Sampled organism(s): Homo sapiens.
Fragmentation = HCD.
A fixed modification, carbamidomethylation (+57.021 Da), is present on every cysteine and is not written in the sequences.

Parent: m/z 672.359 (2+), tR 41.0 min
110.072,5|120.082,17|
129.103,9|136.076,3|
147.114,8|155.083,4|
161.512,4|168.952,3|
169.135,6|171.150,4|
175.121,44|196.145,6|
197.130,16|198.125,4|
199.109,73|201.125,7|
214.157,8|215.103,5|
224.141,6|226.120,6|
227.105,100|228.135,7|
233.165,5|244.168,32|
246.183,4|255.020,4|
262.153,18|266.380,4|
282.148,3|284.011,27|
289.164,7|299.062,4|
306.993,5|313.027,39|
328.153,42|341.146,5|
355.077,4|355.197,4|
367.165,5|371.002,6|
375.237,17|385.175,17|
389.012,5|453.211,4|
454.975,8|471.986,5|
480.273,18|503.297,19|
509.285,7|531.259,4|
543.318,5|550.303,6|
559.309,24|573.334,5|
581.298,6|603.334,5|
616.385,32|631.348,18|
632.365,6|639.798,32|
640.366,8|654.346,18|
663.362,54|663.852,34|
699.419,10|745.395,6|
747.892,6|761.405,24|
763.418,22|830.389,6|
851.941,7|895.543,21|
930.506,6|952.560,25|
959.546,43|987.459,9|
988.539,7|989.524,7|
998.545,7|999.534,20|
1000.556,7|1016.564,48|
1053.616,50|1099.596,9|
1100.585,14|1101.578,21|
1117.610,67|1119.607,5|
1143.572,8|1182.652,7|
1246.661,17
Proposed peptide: PETGPVM(+15.99)LQISR, 99%
Modifications: oxidation on M7; Calculated mass: 1342.6915 Da; Matched intensity: 60%; Bond coverage: 10 of 11; Protein: Ubiquitin-associated domain-containing protein 1 (UBAC1, Q9BSL1); Measured neutral mass: 1342.703 Da; Residues the ladder does not order: P5-V6
Peak labels: 175.121 y1, 262.153 y2, 375.237 y3, 503.297 y4, 616.385 y5, 763.418 y6, 959.546 y8, 480.273 y8²⁺, 1016.564 y9, 1117.610 y10, 559.309 y10²⁺, 1246.661 y11, 227.105 b2, 328.153 b3, 385.175 b4, 581.298 b6, 699.419 y6-CH4SO, 895.543 y8-CH4SO, 952.560 y9-CH4SO, 998.545 y9-H2O, 999.534 y9-NH3, 1053.616 y10-CH4SO, 1099.596 y10-H2O, 1100.585 y10-NH3, 550.303 y10-H2O²⁺, 1182.652 y11-CH4SO, 367.165 b4-H2O, 199.109 a2, 663.852 parent-NH3²⁺, 155.083 int(GP), 169.135 int(PV-CO), 197.130 int(PV), 201.125 int(IS)